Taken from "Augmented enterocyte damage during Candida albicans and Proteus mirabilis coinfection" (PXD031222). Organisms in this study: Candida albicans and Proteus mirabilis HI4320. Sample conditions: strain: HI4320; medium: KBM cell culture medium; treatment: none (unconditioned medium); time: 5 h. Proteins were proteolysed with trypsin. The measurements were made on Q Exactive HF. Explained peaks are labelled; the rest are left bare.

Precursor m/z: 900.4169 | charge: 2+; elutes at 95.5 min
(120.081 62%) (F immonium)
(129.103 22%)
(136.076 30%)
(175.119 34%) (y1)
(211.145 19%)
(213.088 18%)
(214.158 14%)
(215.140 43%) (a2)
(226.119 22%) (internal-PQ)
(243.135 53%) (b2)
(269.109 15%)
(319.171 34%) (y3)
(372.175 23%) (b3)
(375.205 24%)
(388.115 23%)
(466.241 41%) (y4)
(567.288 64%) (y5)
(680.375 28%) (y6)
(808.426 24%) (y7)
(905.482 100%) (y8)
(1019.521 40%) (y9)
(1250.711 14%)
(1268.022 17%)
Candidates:
- LEEM(+15.99)FDNPQLTFSGR (secure)
Mods: oxidation on M4; Calculated monoisotopic mass: 1798.8196 Da; Explained intensity: 74%; Cleavages seen: 10 of 14; Protein's organism: Proteus mirabilis; Measured neutral mass: 1798.819 Da